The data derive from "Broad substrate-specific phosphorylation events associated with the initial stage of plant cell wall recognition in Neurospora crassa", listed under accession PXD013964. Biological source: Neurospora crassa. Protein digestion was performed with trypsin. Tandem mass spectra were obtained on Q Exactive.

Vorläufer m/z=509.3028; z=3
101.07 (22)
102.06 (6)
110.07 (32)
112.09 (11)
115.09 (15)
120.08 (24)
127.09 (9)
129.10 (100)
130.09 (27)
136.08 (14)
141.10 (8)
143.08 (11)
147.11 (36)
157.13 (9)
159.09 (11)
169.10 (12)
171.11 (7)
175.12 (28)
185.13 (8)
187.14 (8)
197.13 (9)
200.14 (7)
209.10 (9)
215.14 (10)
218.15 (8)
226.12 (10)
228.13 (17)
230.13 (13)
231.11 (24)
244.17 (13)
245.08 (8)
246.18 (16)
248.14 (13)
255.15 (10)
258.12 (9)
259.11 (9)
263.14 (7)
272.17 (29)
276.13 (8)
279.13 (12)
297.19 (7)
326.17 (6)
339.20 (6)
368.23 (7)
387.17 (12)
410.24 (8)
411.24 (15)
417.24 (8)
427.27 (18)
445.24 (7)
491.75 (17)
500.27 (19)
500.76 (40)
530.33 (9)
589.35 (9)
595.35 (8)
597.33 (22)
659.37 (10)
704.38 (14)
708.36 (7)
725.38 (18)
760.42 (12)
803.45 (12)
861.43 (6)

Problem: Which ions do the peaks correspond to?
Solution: 147.11 [y1] | 246.18 [y2] | 589.35 [y5] | 704.38 [y6] | 803.45 [y7] | 427.27 [b5] | 595.35 [b7] | 129.10 [y1-18] | 130.09 [y1-17] | 169.10 [b2-17] | 226.12 [b3-17] | 339.20 [b4-17] | 410.24 [b5-17] | 102.06 [E immonium]

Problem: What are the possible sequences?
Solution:
- KGGLAPAKVDELTVK: 99%

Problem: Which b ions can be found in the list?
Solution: b5 and b7.